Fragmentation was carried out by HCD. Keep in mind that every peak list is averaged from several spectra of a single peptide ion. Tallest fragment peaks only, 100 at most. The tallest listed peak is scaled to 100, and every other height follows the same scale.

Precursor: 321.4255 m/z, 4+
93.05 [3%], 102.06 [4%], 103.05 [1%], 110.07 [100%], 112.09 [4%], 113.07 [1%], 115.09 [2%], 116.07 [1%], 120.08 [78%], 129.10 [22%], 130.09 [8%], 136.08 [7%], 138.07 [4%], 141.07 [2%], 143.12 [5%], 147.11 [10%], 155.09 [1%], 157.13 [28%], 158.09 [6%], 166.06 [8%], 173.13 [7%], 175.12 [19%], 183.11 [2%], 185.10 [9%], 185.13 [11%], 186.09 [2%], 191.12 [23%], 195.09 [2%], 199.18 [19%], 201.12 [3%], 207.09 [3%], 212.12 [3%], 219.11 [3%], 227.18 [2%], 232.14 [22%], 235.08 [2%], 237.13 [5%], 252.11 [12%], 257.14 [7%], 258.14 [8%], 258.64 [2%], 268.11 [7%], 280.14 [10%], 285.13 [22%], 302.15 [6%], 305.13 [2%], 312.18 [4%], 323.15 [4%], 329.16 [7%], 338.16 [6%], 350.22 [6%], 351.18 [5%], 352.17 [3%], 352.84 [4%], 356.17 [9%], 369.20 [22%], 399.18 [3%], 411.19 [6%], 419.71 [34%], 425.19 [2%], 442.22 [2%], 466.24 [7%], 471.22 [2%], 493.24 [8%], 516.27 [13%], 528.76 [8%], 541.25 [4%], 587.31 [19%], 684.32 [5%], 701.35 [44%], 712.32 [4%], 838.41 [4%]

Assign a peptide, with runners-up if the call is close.
IIAFHNAFHGR, 0.99

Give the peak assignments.
175.12 = y1+, 232.14 = y2+, 369.20 = y3+, 185.10 = y3++, 516.27 = y4+, 258.64 = y4++, 587.31 = y5+, 701.35 = y6+, 351.18 = y6++, 838.41 = y7+, 419.71 = y7++, 280.14 = y7+++, 493.24 = y8++, 329.16 = y8+++, 528.76 = y9++, 352.84 = y9+++, 227.18 = b2+, 158.09 = y1-NH3+, 352.17 = y3-NH3+, 684.32 = y6-NH3+, 411.19 = y7-NH3++, 199.18 = a2+, 157.13 = int. IA-CO, 185.13 = int. IA, 186.09 = int. NA, 191.12 = int. AF-CO, 195.09 = int. HG, 219.11 = int. AF, 252.11 = int. HN, 257.14 = int. FH-CO, 285.13 = int. FH, 323.15 = int. HNA, 356.17 = int. AFH, 399.18 = int. FHN, 110.07 = imm H, 112.09 = imm R-NH3, 120.08 = imm F

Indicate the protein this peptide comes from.
Acetylornithine/succinyldiaminopimelate aminotransferase (argD, P18335), residues 134 to 144.

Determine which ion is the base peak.
m/z: 110.07 | Ion: imm H | Description: the immonium ion of histidine